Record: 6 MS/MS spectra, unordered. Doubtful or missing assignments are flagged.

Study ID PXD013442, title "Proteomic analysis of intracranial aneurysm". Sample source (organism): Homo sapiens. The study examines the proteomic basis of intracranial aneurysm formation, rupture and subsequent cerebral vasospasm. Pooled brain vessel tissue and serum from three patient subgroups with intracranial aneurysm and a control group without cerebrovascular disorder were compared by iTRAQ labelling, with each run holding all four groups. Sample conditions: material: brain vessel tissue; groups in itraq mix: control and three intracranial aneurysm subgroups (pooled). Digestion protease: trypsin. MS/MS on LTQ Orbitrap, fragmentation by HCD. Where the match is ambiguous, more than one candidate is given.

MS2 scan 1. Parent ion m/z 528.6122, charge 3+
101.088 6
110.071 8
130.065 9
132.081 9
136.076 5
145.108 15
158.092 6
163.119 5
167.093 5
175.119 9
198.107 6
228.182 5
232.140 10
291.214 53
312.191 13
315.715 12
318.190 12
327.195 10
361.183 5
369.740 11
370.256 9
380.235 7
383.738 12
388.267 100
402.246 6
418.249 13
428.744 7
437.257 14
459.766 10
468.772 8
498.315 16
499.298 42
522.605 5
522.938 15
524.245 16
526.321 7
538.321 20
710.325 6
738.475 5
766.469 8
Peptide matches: {"(itraq4)-K(itraq4)VNENWYEGR as its M+1 isotope": "high, 99%"}
Peak assignments: 175.119 (y1), 232.140 (y2), 361.183 (y3), 524.245 (y4), 710.325 (y5), 315.715 (b3^2), 380.235 (b4^2), 437.257 (b5^2), 158.092 (y1-NH3), 428.744 (b5-NH3^2), 522.605 (prec-NH3^3), 136.076 (immonium Y), 145.108 (whole tag), 522.938 (prec-NH3^3 isotope)

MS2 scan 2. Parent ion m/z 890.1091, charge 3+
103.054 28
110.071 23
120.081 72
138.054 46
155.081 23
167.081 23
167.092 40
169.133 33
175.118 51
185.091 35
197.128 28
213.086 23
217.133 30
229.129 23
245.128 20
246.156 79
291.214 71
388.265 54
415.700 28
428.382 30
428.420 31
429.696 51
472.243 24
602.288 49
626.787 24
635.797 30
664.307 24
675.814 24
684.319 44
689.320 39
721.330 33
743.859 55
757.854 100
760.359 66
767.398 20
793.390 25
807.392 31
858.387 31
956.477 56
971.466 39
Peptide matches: {"(itraq4)-FNEEH(cam)IPDSPFVVPVASPSGDAR": "low, 50%", "(itraq4)-FNEE(cam)HIPDSPFVVPVASPSGDAR": "very low, 10%", "(itraq4)-FNE(cam)EHIPDSPFVVPVASPSGDAR": "very low, 10%"}
Peak assignments (first sequence): 175.118 (y1), 246.156 (y2), 602.288 (y6), 689.320 (y7), 760.359 (y8), 956.477 (y10), 664.307 (b4), 858.387 (b5), 429.696 (b5^2), 971.466 (b6), 635.797 (b9^2), 684.319 (b10^2), 757.854 (b11^2), 807.392 (b12^2), 229.129 (y2-NH3), 626.787 (b9-H2O^2), 675.814 (b10-NH3^2), 167.081 (SP-H2O internal), 169.133 (VP-CO internal), 185.091 (SP internal), 197.128 (VP internal), 213.086 (PD internal), 217.133 (PF-CO internal), 245.128 (PF internal), 110.071 (immonium H), 120.081 (immonium F)

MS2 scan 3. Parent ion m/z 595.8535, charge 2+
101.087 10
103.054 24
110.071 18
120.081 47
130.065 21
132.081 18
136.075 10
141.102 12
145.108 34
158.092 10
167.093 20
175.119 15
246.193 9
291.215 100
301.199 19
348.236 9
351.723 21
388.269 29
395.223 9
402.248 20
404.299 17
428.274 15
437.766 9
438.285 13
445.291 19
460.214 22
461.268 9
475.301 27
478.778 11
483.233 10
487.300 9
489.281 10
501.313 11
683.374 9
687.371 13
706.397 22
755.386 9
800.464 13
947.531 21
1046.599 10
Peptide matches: {"(itraq4)-VFLE(cam)NVIR": "medium, 75%"}
Peak assignments: 175.119 (y1), 501.313 (y4), 687.371 (y5), 800.464 (y6), 947.531 (y7), 158.092 (y1-NH3), 120.081 (immonium F), 145.108 (whole tag)

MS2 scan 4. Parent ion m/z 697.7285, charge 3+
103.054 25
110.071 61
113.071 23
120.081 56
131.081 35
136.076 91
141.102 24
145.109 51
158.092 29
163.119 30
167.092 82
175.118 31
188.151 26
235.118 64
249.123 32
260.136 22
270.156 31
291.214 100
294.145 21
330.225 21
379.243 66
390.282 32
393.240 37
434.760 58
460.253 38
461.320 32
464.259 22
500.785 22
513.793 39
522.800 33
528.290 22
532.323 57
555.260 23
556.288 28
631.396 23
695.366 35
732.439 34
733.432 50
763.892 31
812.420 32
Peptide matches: {"(itraq4)-N(deam)GK(itraq4)PVTTGVSETVFLPR": "fairly high, 85%"}
Peak assignments: 175.118 (y1), 532.323 (y4), 631.396 (y5), 732.439 (y6), 260.136 (b1), 393.240 (b5^2), 522.800 (b8^2), 158.092 (y1-NH3), 434.760 (b6-H2O^2), 513.793 (b8-H2O^2), 120.081 (immonium F), 145.109 (whole tag)

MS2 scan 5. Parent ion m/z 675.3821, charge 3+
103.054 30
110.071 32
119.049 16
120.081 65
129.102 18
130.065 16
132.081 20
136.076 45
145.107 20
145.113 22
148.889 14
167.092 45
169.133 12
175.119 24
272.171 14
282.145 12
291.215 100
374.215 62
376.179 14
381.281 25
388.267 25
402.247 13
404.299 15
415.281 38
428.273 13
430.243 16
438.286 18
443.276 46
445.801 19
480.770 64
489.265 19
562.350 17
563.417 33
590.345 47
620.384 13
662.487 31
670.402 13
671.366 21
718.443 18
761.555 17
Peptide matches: {"(itraq4)-K(itraq4)GTD(cam)VNVFNTILTTR": "low, 40%"}
Peak assignments: 175.119 (y1), 374.215 (b4^2), 480.770 (b6^2), 120.081 (immonium F)

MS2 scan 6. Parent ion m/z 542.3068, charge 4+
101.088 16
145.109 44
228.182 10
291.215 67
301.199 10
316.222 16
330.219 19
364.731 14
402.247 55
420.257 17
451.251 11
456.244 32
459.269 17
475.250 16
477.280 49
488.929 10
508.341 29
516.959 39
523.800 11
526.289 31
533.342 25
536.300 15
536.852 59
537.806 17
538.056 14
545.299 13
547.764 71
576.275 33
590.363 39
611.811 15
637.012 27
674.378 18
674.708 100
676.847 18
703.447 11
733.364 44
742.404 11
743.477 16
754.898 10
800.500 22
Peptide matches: {"(itraq4)-LK(itraq4)EC(cam)C(cam)DK(itraq4)PLLE(cam)K(itraq4)": "medium, 75%"}
Peak assignments: 291.215 (y1), 477.280 (y2), 590.363 (y3), 703.447 (y4), 800.500 (y5), 536.852 (y6^2), 674.378 (y8^2), 637.012 (y11^3), 330.219 (b3^2), 547.764 (b6^2), 456.244 (b7^3), 526.289 (b9^3), 459.269 (y2-H2O), 537.806 (prec-H2O^4), 538.056 (prec-NH3^4), 402.247 (K(itraq4)E internal), 145.109 (whole tag)